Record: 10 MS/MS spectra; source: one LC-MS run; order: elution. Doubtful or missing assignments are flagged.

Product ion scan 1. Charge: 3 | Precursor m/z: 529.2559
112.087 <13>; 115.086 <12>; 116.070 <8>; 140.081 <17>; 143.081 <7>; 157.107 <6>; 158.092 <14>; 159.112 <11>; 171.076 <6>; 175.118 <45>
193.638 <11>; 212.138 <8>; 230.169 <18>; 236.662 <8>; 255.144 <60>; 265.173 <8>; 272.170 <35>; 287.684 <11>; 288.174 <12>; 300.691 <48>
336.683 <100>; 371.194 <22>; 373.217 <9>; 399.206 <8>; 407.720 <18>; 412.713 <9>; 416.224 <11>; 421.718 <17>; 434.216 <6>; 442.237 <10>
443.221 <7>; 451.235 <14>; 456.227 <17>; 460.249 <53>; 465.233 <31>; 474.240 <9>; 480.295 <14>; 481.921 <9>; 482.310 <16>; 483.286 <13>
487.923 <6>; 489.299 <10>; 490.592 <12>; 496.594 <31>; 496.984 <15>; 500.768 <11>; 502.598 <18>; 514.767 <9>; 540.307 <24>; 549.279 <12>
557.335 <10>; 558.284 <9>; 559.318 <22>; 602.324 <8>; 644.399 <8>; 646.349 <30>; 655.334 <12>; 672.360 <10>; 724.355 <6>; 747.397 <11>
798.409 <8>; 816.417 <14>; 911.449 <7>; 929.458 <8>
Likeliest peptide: [+229.1629]-RGGGDS[+79.9663]TSVSTPR
Confidence: 98%
Alternatives: none in contention
Assigned peaks: 175.118 -> y(1), 272.170 -> y(2), 373.217 -> y(3), 460.249 -> y(4), 559.318 -> y(5), 646.349 -> y(6), 747.397 -> y(7), 193.638 -> b(1) 2+, 557.335 -> b(4), 672.360 -> b(5), 336.683 -> b(5) 2+, 157.107 -> y(1)-H2O, 158.092 -> y(1)-NH3, 255.144 -> y(2)-NH3, 442.237 -> y(4)-H2O, 443.221 -> y(4)-NH3, 816.417 -> y(8)-H3PO4, 483.286 -> b(3)-NH3, 540.307 -> b(4)-NH3, 655.334 -> b(5)-NH3, 371.194 -> b(6)-H3PO4 2+, 421.718 -> b(7)-H3PO4 2+, 929.458 -> b(8)-H3PO4, 465.233 -> b(8)-H3PO4 2+, 514.767 -> b(9)-H3PO4 2+, 558.284 -> b(10)-H3PO4 2+, 496.594 -> p-H3PO4 3+, 112.087 -> imm. R-NH3, 230.169 -> cleaved tag

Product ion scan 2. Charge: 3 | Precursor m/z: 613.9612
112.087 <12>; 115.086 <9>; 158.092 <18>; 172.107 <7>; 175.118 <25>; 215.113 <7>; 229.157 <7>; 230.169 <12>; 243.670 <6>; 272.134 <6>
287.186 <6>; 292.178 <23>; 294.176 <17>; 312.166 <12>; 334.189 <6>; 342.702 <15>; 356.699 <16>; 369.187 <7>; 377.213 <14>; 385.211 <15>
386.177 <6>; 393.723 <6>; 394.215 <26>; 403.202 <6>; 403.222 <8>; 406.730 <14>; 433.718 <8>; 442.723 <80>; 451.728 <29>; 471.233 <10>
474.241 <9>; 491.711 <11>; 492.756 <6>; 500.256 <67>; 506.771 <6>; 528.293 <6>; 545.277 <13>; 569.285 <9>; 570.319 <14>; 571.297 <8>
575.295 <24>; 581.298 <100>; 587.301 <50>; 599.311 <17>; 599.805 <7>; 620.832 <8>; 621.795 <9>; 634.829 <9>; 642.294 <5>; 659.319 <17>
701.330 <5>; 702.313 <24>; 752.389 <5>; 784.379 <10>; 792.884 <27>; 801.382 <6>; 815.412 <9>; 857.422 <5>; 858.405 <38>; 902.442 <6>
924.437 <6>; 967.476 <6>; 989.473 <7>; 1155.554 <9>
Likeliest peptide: [+229.1629]-GGSRPS[+79.9663]SSGVNAAGGGGR
Confidence: 98%
Alternatives: none in contention
Assigned peaks: 175.118 -> y(1), 403.202 -> y(5), 474.241 -> y(6), 545.277 -> y(7), 659.319 -> y(8), 815.412 -> y(10), 902.442 -> y(11), 451.728 -> y(11) 2+, 989.473 -> y(12), 294.176 -> b(4) 2+, 342.702 -> b(5) 2+, 158.092 -> y(1)-NH3, 215.113 -> y(2)-NH3, 272.134 -> y(3)-NH3, 386.177 -> y(5)-NH3, 642.294 -> y(8)-NH3, 442.723 -> y(11)-H2O 2+, 1155.554 -> y(14)-H3PO4, 570.319 -> b(4)-NH3, 334.189 -> b(5)-NH3 2+, 377.213 -> b(6)-H3PO4 2+, 492.756 -> b(9)-H3PO4 2+, 599.311 -> b(11)-H3PO4 2+, 634.829 -> b(12)-H3PO4 2+, 581.298 -> p-H3PO4 3+, 112.087 -> imm. R-NH3, 230.169 -> cleaved tag

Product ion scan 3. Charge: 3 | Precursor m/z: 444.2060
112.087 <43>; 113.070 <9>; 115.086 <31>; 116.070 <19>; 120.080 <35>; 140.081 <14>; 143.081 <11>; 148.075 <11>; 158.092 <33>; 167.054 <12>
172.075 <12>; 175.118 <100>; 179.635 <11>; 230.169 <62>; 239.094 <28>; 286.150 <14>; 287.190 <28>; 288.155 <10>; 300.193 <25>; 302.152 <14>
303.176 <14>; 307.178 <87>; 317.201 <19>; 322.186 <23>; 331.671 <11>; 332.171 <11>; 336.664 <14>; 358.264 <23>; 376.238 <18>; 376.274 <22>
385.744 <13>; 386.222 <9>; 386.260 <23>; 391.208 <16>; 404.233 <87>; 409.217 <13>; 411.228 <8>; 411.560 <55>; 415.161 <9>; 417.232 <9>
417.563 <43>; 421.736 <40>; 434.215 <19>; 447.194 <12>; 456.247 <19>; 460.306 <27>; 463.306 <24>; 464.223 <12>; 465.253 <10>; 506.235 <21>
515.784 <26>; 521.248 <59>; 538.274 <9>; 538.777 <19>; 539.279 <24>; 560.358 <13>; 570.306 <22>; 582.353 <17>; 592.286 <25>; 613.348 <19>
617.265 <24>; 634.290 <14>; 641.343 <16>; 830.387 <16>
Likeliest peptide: [+229.1629]-SSPS[+79.9663]AASMQR
Confidence: 95%
Alternatives: none in contention
Assigned peaks: 175.118 -> y(1), 303.176 -> y(2), 434.215 -> y(3), 521.248 -> y(4), 592.286 -> y(5), 317.201 -> b(1), 404.233 -> b(2), 158.092 -> y(1)-NH3, 286.150 -> y(2)-NH3, 386.222 -> b(2)-H2O, 570.306 -> b(4)-H3PO4, 641.343 -> b(5)-H3PO4, 376.238 -> a(2), 112.087 -> imm. R-NH3, 230.169 -> cleaved tag

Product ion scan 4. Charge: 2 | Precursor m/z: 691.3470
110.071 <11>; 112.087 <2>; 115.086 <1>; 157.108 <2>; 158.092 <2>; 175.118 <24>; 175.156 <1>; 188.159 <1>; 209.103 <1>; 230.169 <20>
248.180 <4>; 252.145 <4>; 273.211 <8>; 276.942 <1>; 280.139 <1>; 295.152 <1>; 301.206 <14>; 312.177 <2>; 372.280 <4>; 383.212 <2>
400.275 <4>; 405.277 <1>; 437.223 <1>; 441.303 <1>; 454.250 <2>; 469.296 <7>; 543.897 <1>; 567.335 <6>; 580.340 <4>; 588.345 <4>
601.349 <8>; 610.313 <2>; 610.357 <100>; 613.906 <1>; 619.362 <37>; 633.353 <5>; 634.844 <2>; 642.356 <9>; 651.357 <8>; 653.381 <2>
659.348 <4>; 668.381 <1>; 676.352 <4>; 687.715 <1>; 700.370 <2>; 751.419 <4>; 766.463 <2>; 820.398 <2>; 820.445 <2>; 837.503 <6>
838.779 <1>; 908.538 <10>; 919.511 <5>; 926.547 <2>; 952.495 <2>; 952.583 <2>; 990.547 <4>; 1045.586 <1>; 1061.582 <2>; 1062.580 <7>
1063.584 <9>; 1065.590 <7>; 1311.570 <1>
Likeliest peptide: [+229.1629]-AVS[+79.9663]M[+15.9949]TLAAHR
Confidence: 99%
Alternatives: none in contention
Assigned peaks: 175.118 -> y(1), 312.177 -> y(2), 383.212 -> y(3), 454.250 -> y(4), 567.335 -> y(5), 668.381 -> y(6), 301.206 -> b(1), 400.275 -> b(2), 157.108 -> y(1)-H2O, 158.092 -> y(1)-NH3, 295.152 -> y(2)-NH3, 437.223 -> y(4)-NH3, 651.357 -> y(6)-NH3, 751.419 -> y(7)-CH4SO, 469.296 -> b(3)-H3PO4, 273.211 -> a(1), 372.280 -> a(2), 642.356 -> p-H3PO4 2+, 659.348 -> p-CH4SO 2+, 280.139 -> internal AAH, 110.071 -> imm. H, 112.087 -> imm. R-NH3, 230.169 -> cleaved tag

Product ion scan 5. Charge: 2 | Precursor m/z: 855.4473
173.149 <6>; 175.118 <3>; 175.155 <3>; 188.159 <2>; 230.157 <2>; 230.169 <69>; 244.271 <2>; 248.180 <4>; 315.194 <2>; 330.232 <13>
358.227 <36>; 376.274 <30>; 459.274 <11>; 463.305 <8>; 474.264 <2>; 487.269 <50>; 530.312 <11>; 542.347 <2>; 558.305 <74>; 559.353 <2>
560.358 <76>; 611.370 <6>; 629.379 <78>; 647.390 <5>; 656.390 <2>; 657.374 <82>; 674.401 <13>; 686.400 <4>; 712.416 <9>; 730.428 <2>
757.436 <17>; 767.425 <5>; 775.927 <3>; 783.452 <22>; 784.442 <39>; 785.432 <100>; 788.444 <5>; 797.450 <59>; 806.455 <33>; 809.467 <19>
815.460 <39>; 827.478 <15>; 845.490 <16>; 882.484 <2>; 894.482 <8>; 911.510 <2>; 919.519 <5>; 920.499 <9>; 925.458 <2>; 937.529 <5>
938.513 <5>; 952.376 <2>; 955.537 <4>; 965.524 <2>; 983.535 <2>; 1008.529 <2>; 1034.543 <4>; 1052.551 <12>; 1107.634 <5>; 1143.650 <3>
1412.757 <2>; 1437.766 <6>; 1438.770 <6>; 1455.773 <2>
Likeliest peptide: [+229.1629]-QEAVQPTS[+79.9663]PSK[+229.1629]
Confidence: 98%
Alternatives: none in contention
Assigned peaks: 376.274 -> y(1), 463.305 -> y(2), 560.358 -> y(3), 925.458 -> y(6), 358.227 -> b(1), 487.269 -> b(2), 558.305 -> b(3), 657.374 -> b(4), 785.432 -> b(5), 882.484 -> b(6), 983.535 -> b(7), 542.347 -> y(3)-H2O, 629.379 -> y(4)-H3PO4, 730.428 -> y(5)-H3PO4, 827.478 -> y(6)-H3PO4, 955.537 -> y(7)-H3PO4, 767.425 -> b(5)-H2O, 965.524 -> b(7)-H2O, 1052.551 -> b(8)-H3PO4, 330.232 -> a(1), 459.274 -> a(2), 530.312 -> a(3), 757.436 -> a(5), 806.455 -> p-H3PO4 2+, 230.169 -> cleaved tag

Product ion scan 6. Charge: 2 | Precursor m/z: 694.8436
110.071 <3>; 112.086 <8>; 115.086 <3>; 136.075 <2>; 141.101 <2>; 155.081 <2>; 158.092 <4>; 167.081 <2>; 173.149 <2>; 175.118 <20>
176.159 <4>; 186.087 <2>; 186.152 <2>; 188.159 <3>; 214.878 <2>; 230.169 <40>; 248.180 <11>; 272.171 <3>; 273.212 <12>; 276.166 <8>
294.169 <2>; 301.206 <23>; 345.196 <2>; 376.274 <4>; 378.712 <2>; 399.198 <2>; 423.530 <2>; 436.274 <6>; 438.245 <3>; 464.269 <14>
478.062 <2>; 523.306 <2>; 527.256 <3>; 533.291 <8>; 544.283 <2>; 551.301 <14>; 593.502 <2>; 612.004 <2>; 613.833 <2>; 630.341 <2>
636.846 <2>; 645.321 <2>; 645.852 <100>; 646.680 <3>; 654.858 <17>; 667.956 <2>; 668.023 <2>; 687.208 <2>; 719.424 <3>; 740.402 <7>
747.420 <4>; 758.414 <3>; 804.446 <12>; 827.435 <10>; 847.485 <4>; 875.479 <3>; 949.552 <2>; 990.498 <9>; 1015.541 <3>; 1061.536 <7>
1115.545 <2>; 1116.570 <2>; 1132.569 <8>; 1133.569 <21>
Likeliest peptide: [+229.1629]-AYSPVGAAS[+79.9663]TR
Confidence: 98%
Alternatives: none in contention
Assigned peaks: 175.118 -> y(1), 276.166 -> y(2), 301.206 -> b(1), 464.269 -> b(2), 551.301 -> b(3), 747.420 -> b(5), 804.446 -> b(6), 875.479 -> b(7), 158.092 -> y(1)-NH3, 544.283 -> y(6)-H3PO4, 740.402 -> y(8)-H3PO4, 827.435 -> y(9)-H3PO4, 990.498 -> y(10)-H3PO4, 533.291 -> b(3)-H2O, 630.341 -> b(4)-H2O, 1015.541 -> b(9)-H3PO4, 273.212 -> a(1), 436.274 -> a(2), 523.306 -> a(3), 719.424 -> a(5), 847.485 -> a(7), 645.852 -> p-H3PO4 2+, 112.086 -> imm. R-NH3, 136.075 -> imm. Y, 230.169 -> cleaved tag

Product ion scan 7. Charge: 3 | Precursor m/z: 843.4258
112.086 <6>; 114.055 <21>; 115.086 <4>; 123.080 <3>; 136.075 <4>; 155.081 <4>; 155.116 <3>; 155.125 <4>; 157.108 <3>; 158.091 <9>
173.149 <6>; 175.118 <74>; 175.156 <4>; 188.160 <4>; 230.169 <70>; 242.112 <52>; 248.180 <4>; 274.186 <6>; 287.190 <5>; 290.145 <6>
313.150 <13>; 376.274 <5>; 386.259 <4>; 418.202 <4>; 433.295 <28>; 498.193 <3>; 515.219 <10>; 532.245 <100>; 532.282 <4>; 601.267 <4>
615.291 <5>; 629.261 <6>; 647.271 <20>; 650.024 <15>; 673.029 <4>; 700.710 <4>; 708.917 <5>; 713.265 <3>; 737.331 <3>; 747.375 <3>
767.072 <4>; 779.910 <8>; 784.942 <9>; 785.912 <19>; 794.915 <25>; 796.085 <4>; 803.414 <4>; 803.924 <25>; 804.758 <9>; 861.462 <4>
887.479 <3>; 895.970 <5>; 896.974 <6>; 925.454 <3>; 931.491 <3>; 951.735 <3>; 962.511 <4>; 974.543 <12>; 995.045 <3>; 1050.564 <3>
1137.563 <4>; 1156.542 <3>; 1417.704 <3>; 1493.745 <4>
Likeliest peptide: [+42.0106]-AQATS[+79.9663]PK[+229.1629]GPATYK[+229.1629]DNQDR
Confidence: 90%
Alternatives: [+42.0106]-AQAT[+79.9663]SPK[+229.1629]GPATYK[+229.1629]DNQDR (prob. 5%)
Assigned peaks (top candidate): 175.118 -> y(1), 290.145 -> y(2), 418.202 -> y(3), 532.245 -> y(4), 647.271 -> y(5), 1493.745 -> y(11), 747.375 -> y(11) 2+, 114.055 -> b(1), 242.112 -> b(2), 313.150 -> b(3), 157.108 -> y(1)-H2O, 158.091 -> y(1)-NH3, 515.219 -> y(4)-NH3, 629.261 -> y(5)-H2O, 155.081 -> internal GP, 112.086 -> imm. R-NH3, 136.075 -> imm. Y, 230.169 -> cleaved tag

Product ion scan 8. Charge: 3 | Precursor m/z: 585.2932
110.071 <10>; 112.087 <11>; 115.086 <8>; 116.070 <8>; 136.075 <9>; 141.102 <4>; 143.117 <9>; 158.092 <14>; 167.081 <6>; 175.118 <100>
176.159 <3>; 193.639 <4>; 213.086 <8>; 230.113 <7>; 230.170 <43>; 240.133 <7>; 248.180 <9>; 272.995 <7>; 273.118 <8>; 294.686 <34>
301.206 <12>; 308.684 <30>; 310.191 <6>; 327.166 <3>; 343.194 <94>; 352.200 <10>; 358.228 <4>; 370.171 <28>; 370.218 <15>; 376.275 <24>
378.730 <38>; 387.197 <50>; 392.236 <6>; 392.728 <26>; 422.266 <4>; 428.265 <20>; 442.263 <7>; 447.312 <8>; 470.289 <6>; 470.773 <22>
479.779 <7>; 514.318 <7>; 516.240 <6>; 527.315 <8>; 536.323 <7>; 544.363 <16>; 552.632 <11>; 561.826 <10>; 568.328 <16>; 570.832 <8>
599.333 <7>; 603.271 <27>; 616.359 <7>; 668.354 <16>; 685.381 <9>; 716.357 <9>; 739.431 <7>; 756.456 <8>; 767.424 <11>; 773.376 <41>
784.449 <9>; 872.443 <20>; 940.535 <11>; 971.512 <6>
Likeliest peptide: [+229.1629]-RTES[+79.9663]VVGLSEPDR
Confidence: 99%
Alternatives: none in contention
Assigned peaks: 175.118 -> y(1), 387.197 -> y(3), 516.240 -> y(4), 603.271 -> y(5), 716.357 -> y(6), 773.376 -> y(7), 872.443 -> y(8), 971.512 -> y(9), 193.639 -> b(1) 2+, 616.359 -> b(3), 308.684 -> b(3) 2+, 158.092 -> y(1)-NH3, 273.118 -> y(2)-NH3, 370.171 -> y(3)-NH3, 470.289 -> b(2)-NH3, 599.333 -> b(3)-NH3, 685.381 -> b(4)-H3PO4, 343.194 -> b(4)-H3PO4 2+, 784.449 -> b(5)-H3PO4, 392.728 -> b(5)-H3PO4 2+, 442.263 -> b(6)-H3PO4 2+, 940.535 -> b(7)-H3PO4, 470.773 -> b(7)-H3PO4 2+, 527.315 -> b(8)-H3PO4 2+, 570.832 -> b(9)-H3PO4 2+, 552.632 -> p-H3PO4 3+, 213.086 -> internal PD, 112.087 -> imm. R-NH3, 230.170 -> cleaved tag

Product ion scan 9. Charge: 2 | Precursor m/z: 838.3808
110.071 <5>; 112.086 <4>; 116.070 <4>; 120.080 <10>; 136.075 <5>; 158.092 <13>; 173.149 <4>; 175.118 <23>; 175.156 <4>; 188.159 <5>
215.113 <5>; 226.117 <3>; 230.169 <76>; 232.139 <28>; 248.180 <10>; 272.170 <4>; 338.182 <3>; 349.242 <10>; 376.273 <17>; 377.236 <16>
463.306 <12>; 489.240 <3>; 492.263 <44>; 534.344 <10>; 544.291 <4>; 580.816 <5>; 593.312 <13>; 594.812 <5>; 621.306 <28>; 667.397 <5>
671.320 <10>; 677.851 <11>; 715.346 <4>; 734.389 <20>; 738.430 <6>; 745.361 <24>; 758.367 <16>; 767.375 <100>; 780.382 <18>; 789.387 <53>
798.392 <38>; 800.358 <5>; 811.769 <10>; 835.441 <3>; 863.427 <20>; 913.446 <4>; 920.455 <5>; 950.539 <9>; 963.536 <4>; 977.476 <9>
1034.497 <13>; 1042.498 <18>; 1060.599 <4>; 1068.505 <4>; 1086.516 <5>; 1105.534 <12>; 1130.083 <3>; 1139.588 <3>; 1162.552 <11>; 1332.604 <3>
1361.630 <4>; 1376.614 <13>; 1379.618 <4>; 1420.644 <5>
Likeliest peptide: [+229.1629]-FDELEGGGAGTT[+79.9663]GR
Confidence: 55%
Alternatives: [+229.1629]-FDELEGGGAGT[+79.9663]TGR (prob. 45%)
Assigned peaks (top candidate): 175.118 -> y(1), 232.139 -> y(2), 377.236 -> b(1), 492.263 -> b(2), 621.306 -> b(3), 734.389 -> b(4), 863.427 -> b(5), 920.455 -> b(6), 977.476 -> b(7), 1034.497 -> b(8), 1105.534 -> b(9), 1162.552 -> b(10), 158.092 -> y(1)-NH3, 215.113 -> y(2)-NH3, 715.346 -> y(9)-H3PO4, 1086.516 -> y(12)-H3PO4, 349.242 -> a(1), 593.312 -> a(3), 835.441 -> a(5), 789.387 -> p-H3PO4 2+, 112.086 -> imm. R-NH3, 120.080 -> imm. F, 230.169 -> cleaved tag

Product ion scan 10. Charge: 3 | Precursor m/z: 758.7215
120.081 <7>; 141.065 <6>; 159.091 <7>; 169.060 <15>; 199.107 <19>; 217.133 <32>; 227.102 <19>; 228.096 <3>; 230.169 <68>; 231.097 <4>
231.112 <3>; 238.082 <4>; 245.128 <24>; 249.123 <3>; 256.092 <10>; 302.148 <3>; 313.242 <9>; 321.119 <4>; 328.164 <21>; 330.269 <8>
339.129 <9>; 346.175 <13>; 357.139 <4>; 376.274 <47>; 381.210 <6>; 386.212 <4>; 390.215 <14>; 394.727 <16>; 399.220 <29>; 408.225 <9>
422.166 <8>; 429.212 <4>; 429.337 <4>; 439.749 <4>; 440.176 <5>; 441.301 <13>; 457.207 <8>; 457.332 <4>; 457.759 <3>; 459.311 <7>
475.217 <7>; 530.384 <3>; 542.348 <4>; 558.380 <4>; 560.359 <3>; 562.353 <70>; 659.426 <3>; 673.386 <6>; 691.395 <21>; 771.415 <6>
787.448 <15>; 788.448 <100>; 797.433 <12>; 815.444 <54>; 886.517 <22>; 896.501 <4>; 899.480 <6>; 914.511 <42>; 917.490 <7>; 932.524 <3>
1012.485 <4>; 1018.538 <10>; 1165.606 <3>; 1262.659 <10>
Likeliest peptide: [+42.0106]-S[+79.9663]GSTTK[+229.1629]VPFTEPEWK[+229.1629]
Confidence: 60%
Alternatives: [+42.0106]-SGS[+79.9663]TTK[+229.1629]VPFTEPEWK[+229.1629] (prob. 25%); [+42.0106]-SGST[+79.9663]TK[+229.1629]VPFTEPEWK[+229.1629] (prob. 5%); [+42.0106]-SGSTT[+79.9663]K[+229.1629]VPFTEPEWK[+229.1629] (prob. 5%)
Assigned peaks (top candidate): 376.274 -> y(1), 562.353 -> y(2), 691.395 -> y(3), 788.448 -> y(4), 394.727 -> y(4) 2+, 917.490 -> y(5), 1018.538 -> y(6), 1165.606 -> y(7), 1262.659 -> y(8), 1012.485 -> b(7), 673.386 -> y(3)-H2O, 771.415 -> y(4)-NH3, 386.212 -> y(4)-NH3 2+, 899.480 -> y(5)-H2O, 169.060 -> b(2)-H3PO4, 256.092 -> b(3)-H3PO4, 357.139 -> b(4)-H3PO4, 815.444 -> b(6)-H3PO4, 408.225 -> b(6)-H3PO4 2+, 914.511 -> b(7)-H3PO4, 457.759 -> b(7)-H3PO4 2+, 199.107 -> internal EP-CO, 217.133 -> internal PF-CO, 227.102 -> internal EP, 231.097 -> internal TE, 231.112 -> internal FT-H2O, 245.128 -> internal PF, 249.123 -> internal FT, 328.164 -> internal PFT-H2O, 346.175 -> internal PFT, 429.337 -> internal K[+229.1629]V-CO, 441.301 -> internal TK[+229.1629]-H2O, 457.332 -> internal K[+229.1629]V, 459.311 -> internal TK[+229.1629], 475.217 -> internal PFTE, 542.348 -> internal TTK[+229.1629]-H2O, 558.380 -> internal TK[+229.1629]V, 560.359 -> internal TTK[+229.1629], 659.426 -> internal TTK[+229.1629]V, 120.081 -> imm. F, 159.091 -> imm. W, 230.169 -> cleaved tag

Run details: Sample species: Chlamydomonas reinhardtii. The study asks how the kinase CDKL5 (LF5) is activated by LF2 and how its loss changes cilia in Chlamydomonas. Purified flagella from wild type and lf5 mutant cells, along with CDKL5 mutant and rescued strains, were compared by TMT-labelled proteomics and phosphoproteomics. Each run holds a TMT mix of several strains. Sample conditions: method: TMT 6-plex, Q Exactive Plus. enzyme=trypsin. Fragmentation technique: HCD.